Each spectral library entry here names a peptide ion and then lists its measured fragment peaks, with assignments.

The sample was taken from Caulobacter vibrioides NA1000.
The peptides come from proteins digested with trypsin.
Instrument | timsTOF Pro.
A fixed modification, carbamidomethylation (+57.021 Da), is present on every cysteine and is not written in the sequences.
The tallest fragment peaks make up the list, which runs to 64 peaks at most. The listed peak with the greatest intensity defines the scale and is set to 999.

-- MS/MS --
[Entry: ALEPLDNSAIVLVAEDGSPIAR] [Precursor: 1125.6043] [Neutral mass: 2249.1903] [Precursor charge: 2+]
Mass | Abund | Annotation
:-: | :-: | :-:
357.2440 | 44 | 
411.2227 | 22 | b4
456.2877 | 56 | y4
493.2548 | 29 | 
508.2513 | 27 | 
532.1821 | 24 | 
555.3043 | 24 | y11-H2O^2
582.2570 | 28 | 
598.2888 | 36 | 
600.3357 | 28 | y6
601.3411 | 33 | 
615.3434 | 28 | 
630.3972 | 24 | 
636.4033 | 22 | 
638.4343 | 37 | 
640.3604 | 27 | 
640.4165 | 26 | 
649.2552 | 23 | 
673.3010 | 25 | 
697.4283 | 25 | 
713.3770 | 31 | 
715.3732 | 45 | y7
717.3202 | 24 | 
822.4230 | 24 | 
827.3442 | 22 | 
840.4044 | 32 | b8
843.5198 | 27 | 
844.4169 | 25 | y8
904.3892 | 32 | 
905.4086 | 24 | 
915.4608 | 116 | y9
917.4706 | 32 | 
945.9454 | 23 | 
966.4778 | 36 | 
969.0213 | 90 | y19^2
989.4659 | 30 | 
1007.0074 | 50 | 
1010.5534 | 28 | 
1013.5408 | 25 | 
1024.5377 | 47 | b10
1034.5458 | 35 | 
1036.9768 | 39 | 
1090.5590 | 28 | 
1096.1094 | 27 | 
1097.0586 | 41 | 
1116.9590 | 29 | 
1119.5167 | 28 | 
1123.0696 | 30 | 
1123.6101 | 75 | b11
1127.5422 | 59 | 
1128.9626 | 46 | 
1130.9482 | 37 | 
1152.5873 | 30 | 
1159.9916 | 38 | 
1176.0873 | 28 | 
1199.4623 | 36 | 
1227.6478 | 91 | 
1227.6913 | 33 | 
1236.6904 | 24 | b12
1268.5525 | 24 | 
1938.0383 | 263 | 
2250.1895 | 999 | precursor
2250.2805 | 89 | 
2253.0049 | 100 | 
Assignment confidence: 0.99

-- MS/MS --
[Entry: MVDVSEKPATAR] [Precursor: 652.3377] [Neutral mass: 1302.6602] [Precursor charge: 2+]
Mass | Abund | Annotation
:-: | :-: | :-:
203.1186 | 12 | a2
232.1180 | 11 | 
240.1332 | 11 | 
302.1362 | 10 | internal-DVS
346.1422 | 164 | b3
415.1678 | 16 | 
417.2169 | 26 | a4
430.1685 | 14 | 
445.2091 | 29 | b4
479.7699 | 57 | y9^2
498.2759 | 13 | 
515.2922 | 267 | y5
532.2441 | 27 | b5
545.2141 | 11 | 
643.2720 | 37 | b6-H2O
643.3859 | 145 | y6
661.2844 | 20 | b6
772.4311 | 85 | y7
859.4633 | 277 | y8
861.4469 | 10 | 
958.5222 | 13 | 
958.5319 | 88 | y9
1073.5591 | 306 | y10
1172.6285 | 75 | y11
1286.6469 | 28 | 
1303.6665 | 999 | precursor
Assignment confidence: 0.99

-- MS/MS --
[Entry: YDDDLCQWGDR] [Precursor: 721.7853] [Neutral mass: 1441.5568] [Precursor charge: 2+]
Mass | Abund | Annotation
:-: | :-: | :-:
233.0876 | 45 | 
251.1022 | 93 | a2
279.0981 | 159 | b2
289.0923 | 41 | 
344.1438 | 59 | internal-DDL
346.0898 | 101 | internal-DDD
347.1682 | 370 | y3
348.1608 | 65 | 
394.1259 | 175 | b3
438.1758 | 38 | 
464.1284 | 33 | 
489.2760 | 51 | 
491.1398 | 65 | b4-H2O
494.1952 | 34 | 
504.1693 | 52 | 
509.1518 | 419 | b4
513.2715 | 44 | 
533.2453 | 553 | y4
545.2021 | 55 | 
546.3005 | 95 | 
560.2802 | 61 | 
575.2324 | 101 | 
591.2065 | 35 | 
594.2394 | 311 | a5
602.7689 | 93 | 
619.2019 | 44 | 
622.2341 | 460 | b5
640.2497 | 37 | y10^2
643.2931 | 53 | y5-H2O
644.2744 | 153 | y5-NH3
659.3470 | 55 | 
661.3036 | 424 | y5
669.1863 | 58 | 
704.2736 | 60 | 
709.3596 | 50 | 
710.3608 | 111 | 
712.7773 | 47 | precursor-H2O^2
713.7662 | 42 | 
714.3525 | 42 | 
718.3210 | 61 | 
719.3370 | 35 | 
729.2567 | 36 | 
764.2493 | 49 | b6-H2O
782.2673 | 101 | b6
787.4082 | 63 | 
799.2877 | 47 | 
803.3143 | 71 | y6-H2O
821.3349 | 999 | y6
903.3758 | 37 | 
910.3289 | 193 | b7
934.4161 | 240 | y7
1049.4456 | 152 | y8
1096.4009 | 54 | b8
1106.4862 | 37 | 
1164.4738 | 342 | y9
1185.5470 | 63 | 
1203.5513 | 367 | 
1261.6093 | 62 | 
1279.5051 | 112 | y10
1289.4885 | 34 | 
1425.5593 | 98 | 
1442.5631 | 551 | precursor
1444.6906 | 364 | 
1444.7004 | 259 | 
Assignment confidence: 0.99

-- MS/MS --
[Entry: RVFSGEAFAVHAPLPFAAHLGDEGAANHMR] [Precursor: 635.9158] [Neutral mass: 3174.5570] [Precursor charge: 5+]
Mass | Abund | Annotation
:-: | :-: | :-:
308.1682 | 63 | internal-AVH
316.1634 | 94 | internal-PFA
323.1054 | 64 | 
374.6986 | 78 | 
408.2160 | 66 | 
416.2346 | 64 | 
419.2381 | 225 | internal-HAPL
425.6796 | 69 | 
434.1938 | 63 | y8-H2O^2
436.5379 | 98 | y12^3
452.7310 | 67 | 
460.2455 | 70 | 
474.2283 | 75 | 
484.2520 | 96 | 
489.2727 | 159 | 
500.7122 | 116 | y9^2
521.2392 | 65 | 
521.7202 | 63 | 
525.5105 | 66 | 
526.2952 | 132 | 
547.2966 | 134 | b5
557.2582 | 175 | y4
558.2787 | 64 | 
560.3079 | 155 | 
565.2617 | 272 | y16^3
567.2421 | 64 | 
575.2982 | 75 | 
585.7716 | 70 | y11^2
596.6282 | 100 | 
628.2981 | 299 | y5
631.3385 | 201 | 
633.3468 | 119 | 
654.2952 | 82 | y12^2
690.3230 | 123 | 
702.8799 | 62 | 
741.8868 | 75 | b14^2
742.4007 | 258 | 
744.4218 | 80 | 
747.3865 | 168 | b7
756.3600 | 129 | y7
809.3906 | 88 | 
827.4171 | 84 | 
831.4568 | 341 | 
866.5096 | 75 | 
867.4806 | 76 | 
887.4692 | 97 | 
894.4426 | 78 | b8
900.4872 | 69 | 
937.4858 | 123 | a9
938.5012 | 172 | 
938.5109 | 78 | 
944.4491 | 79 | 
953.4716 | 114 | 
965.4673 | 117 | b9
966.5013 | 171 | 
967.4676 | 71 | 
1036.5575 | 142 | a10
1057.4502 | 67 | y10
1064.5438 | 175 | b10
1201.6105 | 617 | b11
1272.6472 | 794 | b12
1693.7832 | 999 | y16
1868.9701 | 254 | b18
3176.5854 | 553 | 
Assignment confidence: 0.99